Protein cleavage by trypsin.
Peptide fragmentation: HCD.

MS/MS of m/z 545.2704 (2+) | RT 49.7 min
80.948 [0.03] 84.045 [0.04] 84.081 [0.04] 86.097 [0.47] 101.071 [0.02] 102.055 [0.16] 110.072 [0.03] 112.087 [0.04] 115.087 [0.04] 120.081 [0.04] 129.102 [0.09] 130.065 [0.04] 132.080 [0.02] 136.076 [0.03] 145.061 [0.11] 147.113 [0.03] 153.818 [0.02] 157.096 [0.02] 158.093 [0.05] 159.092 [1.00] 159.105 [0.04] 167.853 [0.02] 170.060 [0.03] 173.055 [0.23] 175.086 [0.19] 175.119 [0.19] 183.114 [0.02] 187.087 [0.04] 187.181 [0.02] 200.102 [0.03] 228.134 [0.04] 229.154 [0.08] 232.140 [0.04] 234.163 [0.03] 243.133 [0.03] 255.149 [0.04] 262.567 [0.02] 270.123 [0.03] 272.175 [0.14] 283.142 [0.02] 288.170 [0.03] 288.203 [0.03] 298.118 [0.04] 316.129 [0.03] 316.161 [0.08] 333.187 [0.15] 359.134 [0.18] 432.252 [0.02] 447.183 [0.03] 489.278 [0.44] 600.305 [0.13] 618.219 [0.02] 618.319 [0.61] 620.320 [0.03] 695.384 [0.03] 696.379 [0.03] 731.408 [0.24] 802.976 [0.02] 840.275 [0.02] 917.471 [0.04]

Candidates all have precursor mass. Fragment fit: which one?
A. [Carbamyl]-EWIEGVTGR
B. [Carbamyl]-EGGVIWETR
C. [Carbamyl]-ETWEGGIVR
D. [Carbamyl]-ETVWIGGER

A, sequence [Carbamyl]-EWIEGVTGR. Tally of matched b and y ions: 10 for A, 3 for B, 3 for C and 3 for D.

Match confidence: 99%
Peak labels: E-H2O immonium = 84.045 | L/I immonium = 86.097 | E immonium = 102.055 | R-NH3 immonium = 112.087 | internal GV-CO = 129.102 | a1 = 145.061 | internal GV = 157.096 | y1-NH3 = 158.093 | W immonium = 159.092 | b1 = 173.055 | y1 = 175.119 | y2 = 232.140 | internal IE = 243.133 | y3-NH3 = 316.161 | y3 = 333.187 | b2 = 359.134 | y4 = 432.252 | y5 = 489.278 | y6-H2O = 600.305 | y6 = 618.319 | y7 = 731.408 | y8 = 917.471